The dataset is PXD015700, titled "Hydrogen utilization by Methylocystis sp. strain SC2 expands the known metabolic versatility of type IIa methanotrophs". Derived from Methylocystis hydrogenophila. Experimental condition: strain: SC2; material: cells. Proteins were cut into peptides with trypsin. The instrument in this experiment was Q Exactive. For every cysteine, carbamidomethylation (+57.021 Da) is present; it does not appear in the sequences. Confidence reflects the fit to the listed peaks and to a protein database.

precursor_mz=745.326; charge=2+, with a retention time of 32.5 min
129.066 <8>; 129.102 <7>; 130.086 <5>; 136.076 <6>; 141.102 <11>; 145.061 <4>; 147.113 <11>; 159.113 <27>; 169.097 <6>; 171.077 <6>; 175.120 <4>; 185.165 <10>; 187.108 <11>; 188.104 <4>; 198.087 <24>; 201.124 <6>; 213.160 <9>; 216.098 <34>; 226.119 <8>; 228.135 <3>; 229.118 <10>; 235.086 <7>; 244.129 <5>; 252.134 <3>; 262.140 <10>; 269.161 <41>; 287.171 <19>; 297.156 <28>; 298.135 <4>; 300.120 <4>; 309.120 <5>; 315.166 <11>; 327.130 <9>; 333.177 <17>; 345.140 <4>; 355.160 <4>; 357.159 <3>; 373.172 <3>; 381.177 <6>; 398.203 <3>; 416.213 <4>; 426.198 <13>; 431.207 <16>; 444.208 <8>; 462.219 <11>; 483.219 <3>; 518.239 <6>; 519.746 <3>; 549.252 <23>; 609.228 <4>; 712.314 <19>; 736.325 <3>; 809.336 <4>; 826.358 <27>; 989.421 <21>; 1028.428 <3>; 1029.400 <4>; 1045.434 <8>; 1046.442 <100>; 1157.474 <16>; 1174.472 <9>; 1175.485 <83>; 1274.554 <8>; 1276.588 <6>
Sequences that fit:
#1 AGSVEGYNYSEADK (0.99)
Modifications: none; Elemental formula: C63H92N16O26; Protein match: Cytochrome c family protein (EHO51_06525, A0A3G8M5I0); Location: 64-77; Neutral mass: 1488.637 Da; Stretches of unproven order: A1-G2
Fragment assignments: 1046.44: y9, 1175.49: y10, 216.10: b3, 297.16: b4-H2O, 826.36: y7, 159.11: internal-SV-CO, 198.09: b3-H2O, 549.25: y5, 989.42: y8, 287.17: a4, 712.31: y6, 333.18: y3, 1157.47: b11, 426.20: b5-H2O, 315.17: b4, 147.11: y1, 462.22: y4, 187.11: internal-SV, 229.12: internal-VE, 262.14: y2, 1274.55: y11, 129.07: b2, 444.21: b5, 129.10: y1-H2O, 136.08: imm(Y), 201.12: internal-VE-CO, 169.10: internal-SV-H2O, 244.13: y2-H2O, 130.09: y1-NH3, 145.06: internal-GS, 809.34: y7-NH3, 416.21: a5, 188.10: a3, 736.33: precursor-H2O^2+, 1028.43: b10, 373.17: internal-GSVE, 483.22: b6-H2O